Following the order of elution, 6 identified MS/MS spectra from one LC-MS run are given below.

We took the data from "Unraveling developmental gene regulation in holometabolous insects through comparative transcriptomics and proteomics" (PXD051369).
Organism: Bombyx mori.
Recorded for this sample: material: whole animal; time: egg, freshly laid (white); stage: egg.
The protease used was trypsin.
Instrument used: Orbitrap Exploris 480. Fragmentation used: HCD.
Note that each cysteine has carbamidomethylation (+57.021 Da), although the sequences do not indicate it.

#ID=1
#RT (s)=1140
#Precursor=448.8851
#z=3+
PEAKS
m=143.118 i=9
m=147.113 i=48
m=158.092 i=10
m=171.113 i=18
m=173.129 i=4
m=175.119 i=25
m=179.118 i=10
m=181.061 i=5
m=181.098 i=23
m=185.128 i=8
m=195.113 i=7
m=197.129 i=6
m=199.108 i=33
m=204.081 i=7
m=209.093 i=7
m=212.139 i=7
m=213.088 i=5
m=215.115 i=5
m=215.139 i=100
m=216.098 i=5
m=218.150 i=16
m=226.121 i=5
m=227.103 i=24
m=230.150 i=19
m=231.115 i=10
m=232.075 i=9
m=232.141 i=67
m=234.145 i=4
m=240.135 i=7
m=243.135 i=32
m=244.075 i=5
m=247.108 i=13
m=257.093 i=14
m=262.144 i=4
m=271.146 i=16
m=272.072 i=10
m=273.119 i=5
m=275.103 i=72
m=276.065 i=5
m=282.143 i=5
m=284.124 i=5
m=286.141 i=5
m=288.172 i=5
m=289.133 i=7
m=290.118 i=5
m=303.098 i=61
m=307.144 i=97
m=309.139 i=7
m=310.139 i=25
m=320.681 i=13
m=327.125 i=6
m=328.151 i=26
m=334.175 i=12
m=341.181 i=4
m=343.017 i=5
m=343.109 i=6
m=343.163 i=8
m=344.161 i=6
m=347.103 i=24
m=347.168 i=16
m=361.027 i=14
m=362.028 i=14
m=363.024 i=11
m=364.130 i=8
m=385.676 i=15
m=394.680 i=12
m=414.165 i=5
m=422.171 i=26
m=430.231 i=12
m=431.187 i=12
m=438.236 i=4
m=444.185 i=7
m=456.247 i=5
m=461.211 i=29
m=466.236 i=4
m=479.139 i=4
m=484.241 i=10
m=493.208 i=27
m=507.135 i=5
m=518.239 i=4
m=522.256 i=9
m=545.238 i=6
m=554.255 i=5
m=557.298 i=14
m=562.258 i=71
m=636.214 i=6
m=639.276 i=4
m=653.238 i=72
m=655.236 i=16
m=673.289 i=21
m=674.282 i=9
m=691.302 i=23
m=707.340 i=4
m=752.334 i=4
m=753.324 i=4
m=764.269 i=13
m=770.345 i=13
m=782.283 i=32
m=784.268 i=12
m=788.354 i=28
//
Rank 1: TKPTEPETNDGR
Certainty: 99%
Competing matches: none
Theoretical neutral mass: 1343.6317 Da
Matched intensity: 28%
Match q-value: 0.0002
Measured neutral mass: 1343.633 Da
Interpreted peaks: 175.119 -> y1+ | 232.141 -> y2+ | 347.168 -> y3+ | 461.211 -> y4+ | 562.258 -> y5+ | 691.302 -> y6+ | 788.354 -> y7+ | 394.680 -> y7++ | 230.150 -> b2+ | 557.298 -> b5+ | 158.092 -> y1-NH3+ | 215.115 -> y2-NH3+ | 444.185 -> y4-NH3+ | 545.238 -> y5-NH3+ | 273.119 -> y5-NH3++ | 673.289 -> y6-H2O+ | 770.345 -> y7-H2O+ | 385.676 -> y7-H2O++ | 212.139 -> b2-H2O+ | 310.139 -> internal PTE-H2O | 328.151 -> internal PTE | 456.247 -> internal KPTE

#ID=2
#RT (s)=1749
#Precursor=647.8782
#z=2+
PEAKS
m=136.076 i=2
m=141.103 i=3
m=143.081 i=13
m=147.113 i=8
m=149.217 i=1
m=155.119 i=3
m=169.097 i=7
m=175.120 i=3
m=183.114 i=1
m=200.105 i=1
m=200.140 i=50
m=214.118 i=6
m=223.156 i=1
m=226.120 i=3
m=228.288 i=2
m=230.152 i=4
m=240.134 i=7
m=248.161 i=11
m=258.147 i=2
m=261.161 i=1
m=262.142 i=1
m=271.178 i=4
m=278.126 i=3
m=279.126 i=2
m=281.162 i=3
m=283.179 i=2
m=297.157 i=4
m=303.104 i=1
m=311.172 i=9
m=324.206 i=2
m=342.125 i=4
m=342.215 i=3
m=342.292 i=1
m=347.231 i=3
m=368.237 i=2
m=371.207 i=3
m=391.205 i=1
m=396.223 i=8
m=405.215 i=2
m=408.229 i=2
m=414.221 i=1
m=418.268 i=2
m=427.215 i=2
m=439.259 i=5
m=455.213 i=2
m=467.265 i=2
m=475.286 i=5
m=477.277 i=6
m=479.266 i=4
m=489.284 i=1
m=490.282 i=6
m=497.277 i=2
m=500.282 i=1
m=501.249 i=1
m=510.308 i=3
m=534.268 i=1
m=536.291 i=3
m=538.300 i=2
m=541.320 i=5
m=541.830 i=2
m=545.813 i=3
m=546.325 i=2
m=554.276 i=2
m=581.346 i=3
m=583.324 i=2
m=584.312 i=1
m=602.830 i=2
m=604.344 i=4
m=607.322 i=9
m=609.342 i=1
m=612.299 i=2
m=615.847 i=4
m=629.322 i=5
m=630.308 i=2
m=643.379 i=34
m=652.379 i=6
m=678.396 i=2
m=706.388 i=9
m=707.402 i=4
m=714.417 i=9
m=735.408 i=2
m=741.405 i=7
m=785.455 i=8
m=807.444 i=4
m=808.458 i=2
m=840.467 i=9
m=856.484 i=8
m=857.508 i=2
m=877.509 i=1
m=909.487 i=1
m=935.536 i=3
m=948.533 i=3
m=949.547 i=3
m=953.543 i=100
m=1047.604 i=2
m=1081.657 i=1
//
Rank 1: AAAKPAAAPAGAVTK
Certainty: 99%
Competing matches: none
Theoretical neutral mass: 1293.7405 Da
Matched intensity: 70%
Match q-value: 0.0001
Measured neutral mass: 1293.742 Da
Interpreted peaks: 147.113 -> y1+ | 248.161 -> y2+ | 347.231 -> y3+ | 418.268 -> y4+ | 475.286 -> y5+ | 546.325 -> y6+ | 643.379 -> y7+ | 714.417 -> y8+ | 785.455 -> y9+ | 856.484 -> y10+ | 953.543 -> y11+ | 477.277 -> y11++ | 1081.657 -> y12+ | 541.320 -> y12++ | 143.081 -> b2+ | 214.118 -> b3+ | 342.215 -> b4+ | 439.259 -> b5+ | 510.308 -> b6+ | 581.346 -> b7+ | 652.379 -> b8+ | 948.533 -> b12+ | 1047.604 -> b13+ | 230.152 -> y2-H2O+ | 935.536 -> y11-H2O+ | 324.206 -> b4-H2O+ | 141.103 -> internal PA-CO | 169.097 -> internal PA | 200.105 -> internal AGA | 200.140 -> internal AK | 226.120 -> internal PAG | 240.134 -> internal PAA | 271.178 -> internal AAK | 297.157 -> internal APAG | 311.172 -> internal PAAA | 396.223 -> internal PAGAV | 408.229 -> internal PAAAP | 479.266 -> internal PAAAPA | 497.277 -> internal PAGAVT

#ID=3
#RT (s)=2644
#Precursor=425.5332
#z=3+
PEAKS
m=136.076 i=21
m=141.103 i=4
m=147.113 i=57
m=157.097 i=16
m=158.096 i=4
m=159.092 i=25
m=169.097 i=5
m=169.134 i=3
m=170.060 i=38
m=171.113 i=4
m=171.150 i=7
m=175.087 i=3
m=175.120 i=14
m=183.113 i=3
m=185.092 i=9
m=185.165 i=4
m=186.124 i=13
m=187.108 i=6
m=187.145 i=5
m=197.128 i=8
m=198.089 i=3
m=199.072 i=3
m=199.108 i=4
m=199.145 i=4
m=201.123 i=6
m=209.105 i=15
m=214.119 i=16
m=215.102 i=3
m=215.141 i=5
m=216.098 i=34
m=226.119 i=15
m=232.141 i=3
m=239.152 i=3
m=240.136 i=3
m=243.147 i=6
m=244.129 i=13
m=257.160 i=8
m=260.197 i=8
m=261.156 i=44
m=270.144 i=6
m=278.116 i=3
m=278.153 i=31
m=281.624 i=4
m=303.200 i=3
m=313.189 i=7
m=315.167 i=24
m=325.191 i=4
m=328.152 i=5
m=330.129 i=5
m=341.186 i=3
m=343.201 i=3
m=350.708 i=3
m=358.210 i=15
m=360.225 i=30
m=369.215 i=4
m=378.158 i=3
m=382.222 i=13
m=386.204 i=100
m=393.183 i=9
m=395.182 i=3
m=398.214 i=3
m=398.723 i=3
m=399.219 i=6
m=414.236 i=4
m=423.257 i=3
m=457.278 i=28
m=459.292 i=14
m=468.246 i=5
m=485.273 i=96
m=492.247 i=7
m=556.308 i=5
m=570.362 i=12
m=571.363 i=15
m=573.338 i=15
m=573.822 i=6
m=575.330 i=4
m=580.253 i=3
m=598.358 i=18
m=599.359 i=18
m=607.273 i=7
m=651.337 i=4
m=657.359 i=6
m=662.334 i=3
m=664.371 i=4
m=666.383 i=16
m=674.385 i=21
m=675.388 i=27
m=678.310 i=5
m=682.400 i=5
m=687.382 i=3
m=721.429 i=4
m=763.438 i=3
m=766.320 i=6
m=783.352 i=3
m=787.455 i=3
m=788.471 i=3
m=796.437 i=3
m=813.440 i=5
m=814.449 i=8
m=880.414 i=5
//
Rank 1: WAHTTADVDMK
Certainty: 90%
Competing matches: none
Theoretical neutral mass: 1273.5761 Da
Matched intensity: 13%
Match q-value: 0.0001
Measured neutral mass: 1273.578 Da
Interpreted peaks: 147.113 -> y1+ | 278.153 -> y2+ | 393.183 -> y3+ | 492.247 -> y4+ | 607.273 -> y5+ | 678.310 -> y6+ | 880.414 -> y8+ | 395.182 -> b3+ | 783.352 -> b7+ | 159.092 -> immonium W

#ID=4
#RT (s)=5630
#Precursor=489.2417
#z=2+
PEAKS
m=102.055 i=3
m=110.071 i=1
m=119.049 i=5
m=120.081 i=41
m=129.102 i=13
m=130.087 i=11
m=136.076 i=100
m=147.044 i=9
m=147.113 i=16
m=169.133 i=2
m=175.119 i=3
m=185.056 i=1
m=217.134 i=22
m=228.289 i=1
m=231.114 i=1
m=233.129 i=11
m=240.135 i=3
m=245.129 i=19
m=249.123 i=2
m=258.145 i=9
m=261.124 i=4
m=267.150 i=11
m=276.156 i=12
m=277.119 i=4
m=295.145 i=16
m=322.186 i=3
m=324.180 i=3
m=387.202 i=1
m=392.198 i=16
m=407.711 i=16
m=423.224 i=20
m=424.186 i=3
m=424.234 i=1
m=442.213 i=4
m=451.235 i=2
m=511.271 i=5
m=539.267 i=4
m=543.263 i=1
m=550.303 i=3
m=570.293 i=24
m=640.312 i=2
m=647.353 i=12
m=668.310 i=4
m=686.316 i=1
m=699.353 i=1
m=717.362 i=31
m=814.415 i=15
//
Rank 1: YPFFFEK
Certainty: 99%
Competing matches: none
Theoretical neutral mass: 976.4695 Da
Matched intensity: 88%
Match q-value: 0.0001
Measured neutral mass: 976.469 Da
Interpreted peaks: 147.113 -> y1+ | 276.156 -> y2+ | 423.224 -> y3+ | 570.293 -> y4+ | 717.362 -> y5+ | 814.415 -> y6+ | 407.711 -> y6++ | 261.124 -> b2+ | 129.102 -> y1-H2O+ | 130.087 -> y1-NH3+ | 258.145 -> y2-H2O+ | 699.353 -> y5-H2O+ | 233.129 -> a2+ | 217.134 -> internal PF-CO | 245.129 -> internal PF | 249.123 -> internal FE-CO | 267.150 -> internal FF-CO | 277.119 -> internal FE | 295.145 -> internal FF | 392.198 -> internal PFF | 424.186 -> internal FFE | 442.213 -> internal FFF | 539.267 -> internal PFFF | 668.310 -> internal PFFFE | 102.055 -> immonium E | 120.081 -> immonium F | 136.076 -> immonium Y

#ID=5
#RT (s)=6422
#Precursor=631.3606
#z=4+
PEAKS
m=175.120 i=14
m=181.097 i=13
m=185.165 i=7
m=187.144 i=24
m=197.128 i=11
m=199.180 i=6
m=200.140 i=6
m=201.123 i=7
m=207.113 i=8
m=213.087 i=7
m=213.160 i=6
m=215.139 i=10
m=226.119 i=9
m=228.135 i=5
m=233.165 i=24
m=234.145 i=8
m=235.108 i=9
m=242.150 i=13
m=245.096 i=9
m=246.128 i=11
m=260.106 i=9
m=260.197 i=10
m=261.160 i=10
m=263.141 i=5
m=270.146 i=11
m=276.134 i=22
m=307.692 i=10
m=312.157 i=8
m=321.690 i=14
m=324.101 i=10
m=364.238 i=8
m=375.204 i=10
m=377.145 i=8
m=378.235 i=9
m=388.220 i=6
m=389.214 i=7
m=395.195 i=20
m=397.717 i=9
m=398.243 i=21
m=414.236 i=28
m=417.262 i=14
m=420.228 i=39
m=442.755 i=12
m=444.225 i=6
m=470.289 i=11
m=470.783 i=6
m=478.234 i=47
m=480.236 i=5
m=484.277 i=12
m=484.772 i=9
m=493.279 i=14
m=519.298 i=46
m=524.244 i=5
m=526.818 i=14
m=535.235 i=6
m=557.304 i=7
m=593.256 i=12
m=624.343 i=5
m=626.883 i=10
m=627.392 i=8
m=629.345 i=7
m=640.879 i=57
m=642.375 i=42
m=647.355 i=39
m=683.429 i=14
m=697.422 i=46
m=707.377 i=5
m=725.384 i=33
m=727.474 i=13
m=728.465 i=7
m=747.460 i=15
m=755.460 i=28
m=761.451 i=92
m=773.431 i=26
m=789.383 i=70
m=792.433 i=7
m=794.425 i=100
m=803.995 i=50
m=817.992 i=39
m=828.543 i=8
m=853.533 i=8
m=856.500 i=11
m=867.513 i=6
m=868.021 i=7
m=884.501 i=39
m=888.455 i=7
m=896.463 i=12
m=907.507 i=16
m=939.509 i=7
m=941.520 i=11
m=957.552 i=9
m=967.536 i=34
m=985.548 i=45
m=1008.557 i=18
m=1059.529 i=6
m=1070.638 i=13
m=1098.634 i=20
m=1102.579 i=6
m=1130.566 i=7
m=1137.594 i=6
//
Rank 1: RETGLIIRPPFIQIVPVDPM(+15.99)SK
Certainty: 99%
Competing matches: none
Theoretical neutral mass: 2521.4091 Da
Matched intensity: 30%
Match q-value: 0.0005
Measured neutral mass: 2521.413 Da
Interpreted peaks: 234.145 -> y2+ | 478.234 -> y4+ | 593.256 -> y5+ | 789.383 -> y7+ | 395.195 -> y7++ | 888.455 -> y8+ | 792.433 -> y14++ | 444.225 -> b4+ | 557.304 -> b5+ | 470.289 -> b8++ | 640.879 -> b11++ | 697.422 -> b12++ | 761.451 -> b13++ | 817.992 -> b14++ | 867.513 -> b15++ | 414.236 -> y4-CH4SO+ | 725.384 -> y7-CH4SO+ | 270.146 -> b5-H2O++ | 312.157 -> internal PVD | 868.021 -> b15++ 13C
Probable second peptide in the scan: FLRPQLETIFQVCIK/3 at m/z 631.36, with 260.197 -> y2+ | 261.160 -> b2+ | 417.262 -> b3+ | 420.228 -> y3+ | 519.298 -> y4+ | 642.375 -> b5+ | 647.355 -> y5+ | 755.460 -> b6+ | 794.425 -> y6+ | 884.501 -> b7+ | 907.507 -> y7+ | 985.548 -> b8+ | 1008.557 -> y8+ | 1098.634 -> b9+ | 1137.594 -> y9+

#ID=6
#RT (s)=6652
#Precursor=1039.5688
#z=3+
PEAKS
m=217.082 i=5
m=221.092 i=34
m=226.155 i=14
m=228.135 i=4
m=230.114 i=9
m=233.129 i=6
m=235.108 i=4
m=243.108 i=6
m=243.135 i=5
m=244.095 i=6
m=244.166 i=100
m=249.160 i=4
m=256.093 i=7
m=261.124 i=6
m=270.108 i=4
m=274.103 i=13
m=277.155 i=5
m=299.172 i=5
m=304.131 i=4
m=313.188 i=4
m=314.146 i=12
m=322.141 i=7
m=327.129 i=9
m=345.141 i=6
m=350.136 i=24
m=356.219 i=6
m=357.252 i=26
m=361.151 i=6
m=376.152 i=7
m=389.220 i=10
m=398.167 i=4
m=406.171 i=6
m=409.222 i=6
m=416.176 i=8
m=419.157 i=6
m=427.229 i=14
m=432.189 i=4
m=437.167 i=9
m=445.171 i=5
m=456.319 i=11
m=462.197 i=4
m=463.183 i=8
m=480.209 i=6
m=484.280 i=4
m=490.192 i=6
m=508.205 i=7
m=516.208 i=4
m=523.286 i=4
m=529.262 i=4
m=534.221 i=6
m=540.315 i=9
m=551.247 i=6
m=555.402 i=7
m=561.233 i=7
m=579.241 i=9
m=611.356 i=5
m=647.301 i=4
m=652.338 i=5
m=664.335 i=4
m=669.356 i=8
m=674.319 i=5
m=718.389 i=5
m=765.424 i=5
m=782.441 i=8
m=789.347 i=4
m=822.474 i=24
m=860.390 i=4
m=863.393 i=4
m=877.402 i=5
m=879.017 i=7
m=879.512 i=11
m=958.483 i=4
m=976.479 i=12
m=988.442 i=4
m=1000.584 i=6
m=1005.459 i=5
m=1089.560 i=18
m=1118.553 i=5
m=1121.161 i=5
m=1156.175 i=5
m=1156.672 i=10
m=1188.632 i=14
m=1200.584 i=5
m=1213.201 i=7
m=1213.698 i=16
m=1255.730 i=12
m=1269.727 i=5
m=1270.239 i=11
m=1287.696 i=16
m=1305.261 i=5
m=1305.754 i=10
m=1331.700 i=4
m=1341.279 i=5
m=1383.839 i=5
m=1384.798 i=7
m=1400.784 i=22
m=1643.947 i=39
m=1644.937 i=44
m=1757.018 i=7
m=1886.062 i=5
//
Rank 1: YGESAALNAQLIEIPYKGDQSSLIVVLPK
Certainty: 99%
Competing matches: none
Theoretical neutral mass: 3115.6805 Da
Matched intensity: 69%
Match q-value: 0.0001
Measured neutral mass: 3115.685 Da
Interpreted peaks: 244.166 -> y2+ | 357.252 -> y3+ | 456.319 -> y4+ | 1255.730 -> y12+ | 1383.839 -> y13+ | 1643.947 -> y15+ | 822.474 -> y15++ | 1757.018 -> y16+ | 879.017 -> y16++ | 1886.062 -> y17+ | 1156.175 -> y21++ | 1213.201 -> y22++ | 1269.727 -> y23++ | 1305.261 -> y24++ | 221.092 -> b2+ | 350.136 -> b3+ | 437.167 -> b4+ | 508.205 -> b5+ | 579.241 -> b6+ | 877.402 -> b9+ | 1005.459 -> b10+ | 1118.553 -> b11+ | 226.155 -> y2-H2O+ | 765.424 -> y14-NH3++ | 419.157 -> b4-H2O+ | 490.192 -> b5-H2O+ | 561.233 -> b6-H2O+ | 674.319 -> b7-H2O+ | 789.347 -> b8-NH3+ | 860.390 -> b9-NH3+ | 988.442 -> b10-NH3+ | 322.141 -> a3+ | 480.209 -> a5+ | 551.247 -> a6+ | 217.082 -> internal ES | 228.135 -> internal LN | 230.114 -> internal SAA | 233.129 -> internal PY-CO | 243.135 -> internal IE | 244.095 -> internal DQ | 256.093 -> internal GES-H2O | 261.124 -> internal PY | 274.103 -> internal GES | 299.172 -> internal ALN | 313.188 -> internal AQL | 314.146 -> internal NAQ | 345.141 -> internal GESA | 356.219 -> internal LIE | 389.220 -> internal PYK | 427.229 -> internal LNAQ | 484.280 -> internal QLIE | 879.512 -> y16++ 13C | 1156.672 -> y21++ 13C | 1213.698 -> y22++ 13C | 1270.239 -> y23++ 13C | 1305.754 -> y24++ 13C | 1644.937 -> y15+ 13C